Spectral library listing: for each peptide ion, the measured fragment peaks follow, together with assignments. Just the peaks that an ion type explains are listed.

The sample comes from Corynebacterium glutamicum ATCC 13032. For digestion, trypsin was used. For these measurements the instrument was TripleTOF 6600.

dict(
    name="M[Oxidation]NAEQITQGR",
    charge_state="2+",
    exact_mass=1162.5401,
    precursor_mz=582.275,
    msms=[(175.117, 535, "y1"), (232.142, 719, "y2"), (444.219, 774, "y4-NH3"), (685.370, 695, "y6-NH3"), (702.378, 965, "y6"), (831.444, 698, "y7"), (902.470, 999, "y8"), (999.490, 267, "y9-NH3")]
)
Match confidence: very high

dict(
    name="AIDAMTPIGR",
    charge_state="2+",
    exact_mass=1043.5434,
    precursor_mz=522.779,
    msms=[(104.052, 158, "M immonium"), (157.135, 999, "a2"), (175.118, 113, "y1"), (185.126, 135, "b2"), (215.116, 141, "y2-NH3"), (300.151, 113, "b3"), (442.277, 383, "y4"), (543.326, 338, "y5"), (674.363, 203, "y6"), (745.396, 501, "y7"), (842.421, 90, "y8-H2O"), (843.391, 193, "y8-NH3"), (860.428, 360, "y8")]
)
Match confidence: very high